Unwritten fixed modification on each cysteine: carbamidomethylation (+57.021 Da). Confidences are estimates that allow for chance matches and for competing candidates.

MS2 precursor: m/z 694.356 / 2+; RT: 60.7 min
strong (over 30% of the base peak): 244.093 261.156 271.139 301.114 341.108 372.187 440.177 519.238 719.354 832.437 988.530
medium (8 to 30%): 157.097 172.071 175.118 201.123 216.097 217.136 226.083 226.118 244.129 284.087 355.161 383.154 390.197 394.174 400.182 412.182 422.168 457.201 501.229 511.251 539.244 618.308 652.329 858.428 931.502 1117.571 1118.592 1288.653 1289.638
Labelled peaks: 261.16 y2 | 390.20 y3 | 519.24 y4 | 618.31 y5 | 719.35 y6 | 832.44 y7 | 931.50 y8 | 988.53 y9 | 1117.57 y10 | 157.10 b2 | 271.14 b3 | 400.18 b4 | 457.20 b5 | 244.13 y2-NH3 | 372.19 y3-H2O | 501.23 y4-H2O | 383.15 b4-NH3 | 440.18 b5-NH3 | 539.24 b6-NH3 | 652.33 b7-NH3 | 172.07 GN internal | 201.12 TV internal | 216.10 NE-CO internal | 226.08 NE-H2O internal | 244.09 NE internal | 301.11 GNE internal
Suggested sequence: VGNEGVITVEENK - confident, 99%
Calculated monoisotopic mass: 1386.6991 Da
Matched intensity: 78%
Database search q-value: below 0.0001
Protein: Chaperonin GroEL (groEL, Q5LV15)
Organism: Ruegeria pomeroyi
Neutral mass: 1386.697 Da
Order not fixed by the main ion series: V1-G2, N12-K13

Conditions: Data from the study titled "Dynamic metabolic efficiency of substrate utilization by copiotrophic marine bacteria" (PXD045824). Species listed for the study: Alteromonas macleodii and Ruegeria pomeroyi DSS-3. Experimental condition: strain: DSS-3; material: cells; medium: acetate. The digest was prepared with trypsin. The spectra were recorded on Orbitrap Fusion.